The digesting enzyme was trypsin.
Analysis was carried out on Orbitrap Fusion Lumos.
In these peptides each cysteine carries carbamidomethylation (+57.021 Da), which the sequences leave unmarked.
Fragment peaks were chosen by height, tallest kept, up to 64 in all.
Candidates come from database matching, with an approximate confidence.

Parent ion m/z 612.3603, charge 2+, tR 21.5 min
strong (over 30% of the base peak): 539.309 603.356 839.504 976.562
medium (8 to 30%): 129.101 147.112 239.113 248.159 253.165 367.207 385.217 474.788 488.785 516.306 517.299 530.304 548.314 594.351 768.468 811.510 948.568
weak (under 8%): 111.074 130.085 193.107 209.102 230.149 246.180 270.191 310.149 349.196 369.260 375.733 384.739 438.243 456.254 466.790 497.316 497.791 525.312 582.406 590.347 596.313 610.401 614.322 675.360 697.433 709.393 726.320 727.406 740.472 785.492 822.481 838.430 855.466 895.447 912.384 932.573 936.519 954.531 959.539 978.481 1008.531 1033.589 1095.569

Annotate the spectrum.
147.112 [y1 +K] | 248.159 [y2 +T] | 385.217 [y3 +H] | 456.254 [y4 +A] | 614.322 [y6 +SA] | 727.406 [y7 +L] | 855.466 [y8 +Q] | 954.531 [y9 +V] | 270.191 [b2 +IR] | 369.260 [b3 +V] | 497.316 [b4 +Q] | 610.401 [b5 +L] | 697.433 [b6 +S] | 768.468 [b7 +A] | 384.739 [b7²⁺] | 839.504 [b8 +A] | 976.562 [b9 +H] | 488.785 [b9²⁺] | 539.309 [b10²⁺ +T] | 129.101 [y1-H2O] | 130.085 [y1-NH3] | 230.149 [y2-H2O] | 367.207 [y3-H2O] | 438.243 [y4-H2O] | 596.313 [y6-H2O] | 709.393 [y7-H2O] | 838.430 [y8-NH3] | 936.519 [y9-H2O] | 253.165 [b2-NH3] | 375.733 [b7-H2O²⁺] | 822.481 [b8-NH3] | 959.539 [b9-NH3] | 530.304 [b10-H2O²⁺] | 582.406 [a5] | 740.472 [a7] | 811.510 [a8] | 948.568 [a9] | 603.356 [precursor-H2O²⁺] | 209.102 [int(AH)] | 239.113 [int(HT)] | 310.149 [int(AHT)]

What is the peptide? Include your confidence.
* IRVQLSAAHTK | 99%
Probably co-isolated: KSLGYATQEVK [z=2] - 246.180 [y2] | 675.360 [y6] | 895.447 [y8] | 978.481 [b9] | 1008.531 [y9] | 1095.569 [y10]